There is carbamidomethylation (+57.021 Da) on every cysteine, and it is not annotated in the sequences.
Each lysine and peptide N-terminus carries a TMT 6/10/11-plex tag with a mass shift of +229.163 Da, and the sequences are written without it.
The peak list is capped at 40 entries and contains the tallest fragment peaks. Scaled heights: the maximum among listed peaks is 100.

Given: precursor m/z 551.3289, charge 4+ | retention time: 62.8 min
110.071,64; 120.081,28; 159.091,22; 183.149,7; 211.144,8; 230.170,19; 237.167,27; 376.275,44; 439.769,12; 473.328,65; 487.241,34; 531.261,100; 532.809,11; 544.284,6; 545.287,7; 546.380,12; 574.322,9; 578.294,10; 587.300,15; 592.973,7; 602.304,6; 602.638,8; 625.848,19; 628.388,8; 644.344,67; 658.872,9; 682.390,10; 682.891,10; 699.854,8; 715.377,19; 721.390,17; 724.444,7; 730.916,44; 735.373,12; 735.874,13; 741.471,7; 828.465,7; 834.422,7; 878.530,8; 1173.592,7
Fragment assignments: {"imm H": 110.07, "imm F": 120.08, "imm W": 159.09, "intact tag": 230.17, "y1+": 376.28, "b3+": 545.29, "b7++": 658.87}
Best match: NNSLWDKLIFHK (confidence 0.90)
Modified residues: only the fixed ones | Molecular formula: C95[13C]12H167N22[15N]3O24 | Calculated mass: 2201.2929 Da | Error: -2.9 ppm | Explained intensity: 24% | Bonds covered: 3 of 11 | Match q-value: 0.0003 | Source protein: Long-chain-fatty-acid--CoA ligase 1 (Acsl1, P41216) | Protein positions: 409-420 | Species: Mus musculus | Precursor neutral mass: 2201.286 Da | Order taken from the database: N1-S3, L4-K7, L8-H11
Probably co-isolated: EGDLPPLWWHIVTRPR (4+), giving b3+ 531.26, y5+ 628.39, b4+ 644.34, y6+ 741.47, y7+ 878.53

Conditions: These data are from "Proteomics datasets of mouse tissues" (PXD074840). The sample comes from Mus musculus. Conditions of this sample: strain: C57BL/6N; sex: male and female mixed in TMT set. Proteins were subjected to digestion with trypsin. Measured on Orbitrap Exploris 240 (HCD).